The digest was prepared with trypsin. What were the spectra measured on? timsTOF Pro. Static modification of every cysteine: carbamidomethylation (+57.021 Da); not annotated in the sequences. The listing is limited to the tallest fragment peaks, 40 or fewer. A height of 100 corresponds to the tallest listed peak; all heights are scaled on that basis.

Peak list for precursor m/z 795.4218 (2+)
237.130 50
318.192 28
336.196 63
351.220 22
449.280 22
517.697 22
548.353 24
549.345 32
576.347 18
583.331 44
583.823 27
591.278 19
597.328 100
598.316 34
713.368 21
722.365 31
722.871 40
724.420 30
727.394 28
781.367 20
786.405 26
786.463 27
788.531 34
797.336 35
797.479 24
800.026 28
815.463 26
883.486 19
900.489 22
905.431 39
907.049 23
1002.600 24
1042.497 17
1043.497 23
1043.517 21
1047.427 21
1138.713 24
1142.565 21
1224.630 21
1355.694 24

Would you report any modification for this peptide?
None.

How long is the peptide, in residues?
A total of 14 residues.

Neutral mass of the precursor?
Computed: 1588.829 Da. Method: (m/z − 1.00728) × 2.

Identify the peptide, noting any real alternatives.
HVVLVHQSVGHYSK
How sure: 0.99

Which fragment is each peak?
237.130 is b2; 336.196 is b3; 449.280 is b4; 591.278 is y5; 722.365 is b13^2+; 722.871 is b13^2+ M+1; 786.405 is prec-H2O^2+; 900.489 is b8; 905.431 is y8; 1042.497 is y9